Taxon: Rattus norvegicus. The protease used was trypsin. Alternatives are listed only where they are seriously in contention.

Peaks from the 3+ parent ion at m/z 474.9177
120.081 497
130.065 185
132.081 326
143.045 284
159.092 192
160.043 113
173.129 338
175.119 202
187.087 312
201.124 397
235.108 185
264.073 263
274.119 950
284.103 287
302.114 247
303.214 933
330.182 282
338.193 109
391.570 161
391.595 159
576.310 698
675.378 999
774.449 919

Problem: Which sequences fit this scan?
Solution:
1. DWFSIVVASDKR	near certain, 99%

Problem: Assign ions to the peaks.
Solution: y6+ = 675.378, a2+ = 274.119, y2+ = 303.214, y7+ = 774.449, y5+ = 576.310, imm(F) = 120.081, int SI = 201.124, int SI-CO = 173.129, b2-H2O+ = 284.103, b2+ = 302.114, y1+ = 175.119, imm(W) = 159.092, int FS = 235.108, y6++ = 338.193

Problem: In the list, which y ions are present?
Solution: y1, y2, y5, y6 and y7.

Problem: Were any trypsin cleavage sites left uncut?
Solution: Uncut after K11; total 1.

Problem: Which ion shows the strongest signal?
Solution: The ion observed at m/z 675.378 is y6+. It represents the last 6 residues (VASDKR), charge 1+.